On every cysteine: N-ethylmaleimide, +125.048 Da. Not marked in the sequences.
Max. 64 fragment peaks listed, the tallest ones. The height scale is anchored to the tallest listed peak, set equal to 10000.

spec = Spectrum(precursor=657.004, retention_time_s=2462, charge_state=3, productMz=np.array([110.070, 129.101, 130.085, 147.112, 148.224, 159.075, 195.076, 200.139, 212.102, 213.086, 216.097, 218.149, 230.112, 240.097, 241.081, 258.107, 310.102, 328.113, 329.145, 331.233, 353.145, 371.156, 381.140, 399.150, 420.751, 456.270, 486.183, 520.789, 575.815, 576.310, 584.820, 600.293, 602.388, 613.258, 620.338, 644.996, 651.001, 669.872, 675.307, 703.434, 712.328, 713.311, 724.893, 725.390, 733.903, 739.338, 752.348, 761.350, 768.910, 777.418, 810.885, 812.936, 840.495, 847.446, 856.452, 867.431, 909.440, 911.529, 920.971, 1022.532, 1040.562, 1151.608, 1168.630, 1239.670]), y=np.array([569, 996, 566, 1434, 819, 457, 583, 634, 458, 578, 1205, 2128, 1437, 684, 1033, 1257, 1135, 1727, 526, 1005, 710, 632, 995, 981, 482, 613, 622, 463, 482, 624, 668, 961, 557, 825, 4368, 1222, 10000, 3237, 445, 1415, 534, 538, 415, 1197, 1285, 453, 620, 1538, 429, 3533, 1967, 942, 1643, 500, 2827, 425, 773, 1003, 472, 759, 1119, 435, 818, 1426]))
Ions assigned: 110.070: Imm-H | 129.101: y1-H2O | 130.085: y1-NH3 | 147.112: y1 | 159.075: internal-SA | 200.139: y2-H2O | 216.097: internal-SQ | 218.149: y2 | 230.112: a2 | 240.097: b2-H2O | 241.081: b2-NH3 | 258.107: b2 | 328.113: b3-NH3 | 329.145: internal-AQE | 331.233: y3 | 399.150: b4-NH3 | 420.751: y8 2+ | 456.270: y9 2+ | 486.183: b5-NH3 | 520.789: y10 2+ | 575.815: y11-H2O 2+ | 576.310: y11-NH3 2+ | 584.820: y11 2+ | 602.388: y6 | 613.258: b6-H2O | 620.338: y12 2+ | 651.001: precursor-H2O 3+ | 669.872: y13 2+ | 675.307: b13-H2O 2+ | 703.434: y7 | 712.328: b7-H2O | 713.311: b7-NH3 | 724.893: y14-H2O 2+ | 725.390: y14-NH3 2+ | 733.903: y14 2+ | 761.350: b15-H2O 2+ | 768.910: y15-NH3 2+ | 777.418: y15 2+ | 810.885: b16-H2O 2+ | 812.936: y16 2+ | 840.495: y8 | 847.446: y17-H2O 2+ | 856.452: y17 2+ | 867.431: b17-H2O 2+ | 911.529: y9 | 920.971: y18 2+ | 1040.562: y10 | 1151.608: y11-NH3 | 1168.630: y11 | 1239.670: y12
Candidates, best first:
#1 QESASQVAQEAHTTAVIAK (99%)
Modified residues: none; Formula: C82H137N25O31; Theoretical neutral mass: 1967.9912 Da; Bonds covered: 16 of 18; Precursor neutral mass: 1967.990 Da; Specificity: one end was not made by the enzyme; Order not shown by the fragments: T14-V16

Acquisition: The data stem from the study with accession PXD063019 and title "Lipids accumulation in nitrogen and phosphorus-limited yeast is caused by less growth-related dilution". Species in the dataset: Yarrowia lipolytica and Rhodotorula toruloides. Sample conditions: strain: IFO0880; material: cells; method: label-free data-dependent acquisition, Orbitrap Fusion Lumos. Proteins were subjected to digestion with trypsin. MS/MS fragmentation: HCD.